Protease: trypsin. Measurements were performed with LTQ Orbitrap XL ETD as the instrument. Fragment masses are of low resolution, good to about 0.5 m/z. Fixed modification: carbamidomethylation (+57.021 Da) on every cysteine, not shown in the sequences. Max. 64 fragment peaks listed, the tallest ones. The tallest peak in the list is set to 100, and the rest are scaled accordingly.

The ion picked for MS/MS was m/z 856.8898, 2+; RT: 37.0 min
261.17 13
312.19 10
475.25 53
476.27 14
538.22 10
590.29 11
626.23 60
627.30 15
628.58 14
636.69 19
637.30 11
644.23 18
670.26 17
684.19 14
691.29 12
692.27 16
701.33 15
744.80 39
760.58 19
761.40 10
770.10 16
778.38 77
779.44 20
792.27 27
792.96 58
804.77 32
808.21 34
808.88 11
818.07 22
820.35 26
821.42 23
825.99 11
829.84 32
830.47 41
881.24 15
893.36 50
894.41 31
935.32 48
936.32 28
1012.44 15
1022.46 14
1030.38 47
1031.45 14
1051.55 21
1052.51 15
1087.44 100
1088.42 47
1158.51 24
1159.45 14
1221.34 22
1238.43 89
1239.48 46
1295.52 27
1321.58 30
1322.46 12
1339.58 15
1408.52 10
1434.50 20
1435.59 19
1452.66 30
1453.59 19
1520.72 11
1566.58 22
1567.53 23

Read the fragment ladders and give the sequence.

A neutral mass of 1711.765 Da follows from the precursor at m/z 856.8898 with charge 2+.

Starting from water plus a proton (19.018), the y series reads from the C-terminus:
y2 261.17: +242.15 = a gap that fits E + L/I, or K/Q + N (order open)
y4 475.25: +214.08 = a gap that fits D + V, or L/I + T (order open)
y5 590.29: +115.04 = D
y6 691.29: +101.00 = T
y7 778.38: +87.09 = S
y8 893.36: +114.98 = D
y9 1030.38: +137.02 = H
y10 1087.44: +57.06 = G
y11 1158.51: +71.07 = A
Remainder from the last y ion to MH+: 554.26 = an open gap

The b series goes from the N-terminus, and its starting value is a proton (1.007):
b? 312.19: +311.18 = an open gap
b? 626.23: +314.04 = a gap that fits K/Q + W (order open)
b? 820.35: +194.12 = a gap that fits G + H, or P + P (order open)
b? 935.32: +114.97 = D
b? 1022.46: +87.14 = S
b? 1238.43: +215.97 = a gap that fits D + T, or E + S (order open)
b? 1339.58: +101.15 = T
b? 1452.66: +113.08 = L/I
b? 1566.58: +113.92 = N
MH+ - H2O - last b ion: 128.18 = K/Q

b 312.19 plus y 1158.51 differs from the neutral mass plus two protons by 243.08 = a gap that fits D + K/Q, or E + N, or G + W, or R + S (order open)

These steps get as far as {311.18}{243.08}AGHDSTDTLN(K/Q), leaving the gaps open. Any L could be I.

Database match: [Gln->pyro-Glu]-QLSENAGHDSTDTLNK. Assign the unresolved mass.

[Gln->pyro-Glu]-QLS accounts for the 311.18 gap (calc. 311.148).
EN accounts for the 243.08 gap (calc. 243.086).
Calculated mass 1711.765 Da; observed 1711.765 Da.

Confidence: firm
Assignments:
* 261.17 = y2
* 312.19 = b3
* 475.25 = y4
* 476.27 = y4 iso1
* 538.22 = b5-NH3
* 590.29 = y5
* 626.23 = b6
* 627.30 = b6 iso1
* 636.69 = y12++
* 670.26 = b13++
* 691.29 = y6
* 692.27 = y13-H2O++
* 701.33 = y13++
* 744.80 = y14++
* 778.38 = y7
* 779.44 = y7 iso1
* 792.27 = a8 or y15-H2O++
* 820.35 = b8
* 893.36 = y8
* 894.41 = y8 iso1
* 935.32 = b9
* 936.32 = b9 iso1
* 1012.44 = y9-H2O
* 1022.46 = b10
* 1030.38 = y9
* 1031.45 = y9 iso1
* 1087.44 = y10
* 1088.42 = y10 iso1
* 1158.51 = y11
* 1159.45 = y11 iso1
* 1221.34 = b12-NH3
* 1238.43 = b12
* 1239.48 = b12 iso1
* 1321.58 = b13-H2O
* 1339.58 = b13
* 1434.50 = b14-H2O
* 1452.66 = b14
* 1453.59 = b14 iso1
* 1566.58 = b15
* 1567.53 = b15 iso1